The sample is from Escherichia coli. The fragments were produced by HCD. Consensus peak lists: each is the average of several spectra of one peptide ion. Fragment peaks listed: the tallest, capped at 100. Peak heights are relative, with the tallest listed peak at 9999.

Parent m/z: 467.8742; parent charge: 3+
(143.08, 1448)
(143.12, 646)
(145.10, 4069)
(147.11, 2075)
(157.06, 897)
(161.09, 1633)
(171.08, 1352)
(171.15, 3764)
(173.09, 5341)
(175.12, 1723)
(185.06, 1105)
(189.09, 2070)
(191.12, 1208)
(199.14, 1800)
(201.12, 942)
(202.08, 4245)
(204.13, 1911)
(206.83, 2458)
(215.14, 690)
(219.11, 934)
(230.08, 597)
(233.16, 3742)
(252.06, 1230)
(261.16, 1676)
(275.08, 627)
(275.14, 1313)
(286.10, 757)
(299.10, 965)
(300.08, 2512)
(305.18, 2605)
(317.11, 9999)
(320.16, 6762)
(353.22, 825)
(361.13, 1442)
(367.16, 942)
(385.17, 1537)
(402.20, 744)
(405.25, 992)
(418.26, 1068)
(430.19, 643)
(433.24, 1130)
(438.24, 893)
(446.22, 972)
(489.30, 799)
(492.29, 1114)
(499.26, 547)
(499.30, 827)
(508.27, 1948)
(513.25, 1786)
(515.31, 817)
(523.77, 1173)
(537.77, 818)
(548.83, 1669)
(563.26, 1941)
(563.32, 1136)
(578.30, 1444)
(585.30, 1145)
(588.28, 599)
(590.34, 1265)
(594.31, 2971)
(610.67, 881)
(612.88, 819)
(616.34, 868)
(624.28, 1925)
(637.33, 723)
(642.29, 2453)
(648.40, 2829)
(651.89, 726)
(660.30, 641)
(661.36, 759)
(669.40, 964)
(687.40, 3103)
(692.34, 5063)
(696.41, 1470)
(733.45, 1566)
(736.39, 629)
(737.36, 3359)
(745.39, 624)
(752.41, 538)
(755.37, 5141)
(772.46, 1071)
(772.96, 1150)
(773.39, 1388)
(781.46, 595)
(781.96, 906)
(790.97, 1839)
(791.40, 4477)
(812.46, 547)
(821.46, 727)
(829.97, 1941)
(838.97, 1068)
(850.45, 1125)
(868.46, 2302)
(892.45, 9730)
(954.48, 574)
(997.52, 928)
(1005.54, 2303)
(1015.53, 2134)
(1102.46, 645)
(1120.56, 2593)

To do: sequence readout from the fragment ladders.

Charge 3+ and m/z 467.8742 put the neutral mass of the precursor at 1400.601 Da.

The y series is read from the C-terminus and starts from water plus a proton (19.018):
y1 147.11: +128.09 = K
y2 204.13: +57.02 = G
y3 305.18: +101.05 = T
y4 418.26: +113.08 = L/I
y ion 578.30: +160.04 = a gap (could be C + G, in either order)
y ion 692.34: +114.04 = N
y ion 791.40: +99.06 = V
Remainder from the last y ion to MH+: 610.21 = an unread stretch

Beginning at a proton (1.007), read the b ions from the N-terminus:
b2 202.08: +201.07 = a gap (could be N + S, in either order)
b3 317.11: +115.03 = D
b4 430.19: +113.08 = L/I

The complement of y 791.40 lies 181.03 from b 430.19: T(+79.97)

Reading, N- to C-terminus: <201.07>DLT(+79.97)VN<160.04>LTGK (unresolved stretches are given as masses). L = Leu or Ile.

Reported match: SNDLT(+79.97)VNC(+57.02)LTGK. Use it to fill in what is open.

The gap of 201.07 is SN, calculated 201.075.
The gap of 160.04 is C(+57.02), calculated 160.031.
Whole peptide: calculated 1400.601 Da, measured 1400.601.

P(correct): 99%
Matched peaks:
mz,ion
317.11,b3+
692.34,y6+
791.40,y7+
202.08,b2+
305.18,y3+
300.08,b3-NH3+
147.11,y1+
204.13,y2+
578.30,y5+
185.06,b2-NH3+
418.26,y4+
299.10,b3-H2O+
201.12,y4-NH3++
402.20,a4+
430.19,b4+